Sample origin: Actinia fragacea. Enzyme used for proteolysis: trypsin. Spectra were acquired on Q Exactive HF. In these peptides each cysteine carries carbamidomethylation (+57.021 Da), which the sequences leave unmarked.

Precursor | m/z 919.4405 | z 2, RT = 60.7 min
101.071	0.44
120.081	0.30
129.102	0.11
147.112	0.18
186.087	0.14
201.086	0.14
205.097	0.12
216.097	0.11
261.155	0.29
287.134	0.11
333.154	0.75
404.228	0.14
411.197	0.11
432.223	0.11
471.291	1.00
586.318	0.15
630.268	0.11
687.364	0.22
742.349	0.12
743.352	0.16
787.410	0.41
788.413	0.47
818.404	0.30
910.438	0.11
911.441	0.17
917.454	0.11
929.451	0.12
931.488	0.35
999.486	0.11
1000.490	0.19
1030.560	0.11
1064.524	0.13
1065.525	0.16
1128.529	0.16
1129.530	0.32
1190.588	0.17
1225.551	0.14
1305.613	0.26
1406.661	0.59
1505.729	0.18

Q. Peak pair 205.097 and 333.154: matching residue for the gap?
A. Gap 128.057: glutamine (Q), residue mass 128.059.

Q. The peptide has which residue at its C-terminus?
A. The residue is lysine (K).

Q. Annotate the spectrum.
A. 471.291: y4, 333.154: b3, 1406.661: y12, 101.071: Imm-Q, 931.488: y8, 120.081: Imm-F, 818.404: y7, 261.155: y2, 1305.613: y11, 687.364: y6, 1505.729: y13, 147.112: y1, 1190.588: y10, 586.318: y5, 404.228: a4, 186.087: int GQ, 205.097: b2, 910.438: precursor-18^2, 1030.560: y9, 432.223: b4, 129.102: y1-18

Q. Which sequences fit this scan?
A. FGQVTDCVLMTDPINK (99%)

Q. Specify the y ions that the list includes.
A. y1, y2, y4, y5, y6, y7, y8, y9, y10, y11, y12 and y13.